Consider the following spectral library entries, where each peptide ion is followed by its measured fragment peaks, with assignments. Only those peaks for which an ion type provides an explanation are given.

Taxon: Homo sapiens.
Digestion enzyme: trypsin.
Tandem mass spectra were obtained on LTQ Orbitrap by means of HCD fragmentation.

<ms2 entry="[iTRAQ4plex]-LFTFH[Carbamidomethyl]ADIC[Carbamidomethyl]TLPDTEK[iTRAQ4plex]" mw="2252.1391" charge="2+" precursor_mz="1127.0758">
<MZ>110.071 120.081 145.109 230.198 258.193 291.215 402.246 420.257 488.300 494.234 521.304 625.380 635.364 653.378 715.371 733.385 819.465 847.459 1033.521</MZ>
<rel_int>10 16 31 5 5 100 27 18 50 5 58 7 9 5 8 51 6 5 5</rel_int>
<ann>"immonium H" "immonium F" "tag ion" "a1" "b1" "y1" "y2-H2O" "y2" "b3-H2O" "H[Carbamidomethyl]ADI internal" "y3" "a4" "b4-H2O" "b4" "y5-H2O" "y5" "a5" "b5" "b7"</ann>
</ms2>
Assignment confidence: fairly high, 90%

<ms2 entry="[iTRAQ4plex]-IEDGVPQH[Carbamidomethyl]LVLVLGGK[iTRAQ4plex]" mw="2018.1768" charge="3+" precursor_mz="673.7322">
<MZ>110.070 145.108 291.214 348.235 405.257 502.261 518.341 539.271 559.284 595.816 617.411 630.357 640.342 645.352 645.855 658.352 681.421 681.918 682.424 701.888 730.492 829.565 883.459</MZ>
<rel_int>24 32 99 31 100 57 70 13 28 22 36 20 11 28 32 69 9 12 17 10 38 30 12</rel_int>
<ann>"immonium H" "tag ion" "y1" "y2" "y3" "b3" "y4" "b8²⁺" "b4" "b9²⁺" "y5" "a5" "b5-H2O" "b10²⁺" "b10²⁺ M+1" "b5" "y11²⁺" "y11²⁺ M+1" "y11²⁺ M+2" "b11²⁺" "y6" "y7" "b7"</ann>
</ms2>
Assignment confidence: fairly high, 90%